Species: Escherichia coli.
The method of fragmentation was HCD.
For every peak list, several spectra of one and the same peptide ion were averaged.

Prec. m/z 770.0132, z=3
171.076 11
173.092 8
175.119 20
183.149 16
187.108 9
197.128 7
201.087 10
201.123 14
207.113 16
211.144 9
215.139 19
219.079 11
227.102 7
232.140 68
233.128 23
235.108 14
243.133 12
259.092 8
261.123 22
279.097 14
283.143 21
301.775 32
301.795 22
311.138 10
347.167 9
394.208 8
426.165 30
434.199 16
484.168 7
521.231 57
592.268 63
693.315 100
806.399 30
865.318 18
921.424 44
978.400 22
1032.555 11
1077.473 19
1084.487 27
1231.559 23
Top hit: YAEEGADELVFYDITASSDGR
Estimated confidence: very high
Monoisotopic mass: 2307.0179 Da; Bond coverage: 14 of 20; Organism: Escherichia coli; Order not shown by the fragments: Y1-A2, E3-E8
Peak labels: int. TA = 173.092, y1 = 175.119, int. IT-H2O = 197.128, int. AE = 201.087, a2 = 207.113, int. IT = 215.139, y2 = 232.140, b2 = 235.108, int. EL = 243.133, int. EE = 259.092, int. YD = 279.097, int. FY-CO = 283.143, int. FY = 311.138, y3 = 347.167, int. FYD = 426.165, y4 = 434.199, y5 = 521.231, y6 = 592.268, y7 = 693.315, y8 = 806.399, b8 = 865.318, y9 = 921.424, b9 = 978.400, b10 = 1077.473, y10 = 1084.487, y11 = 1231.559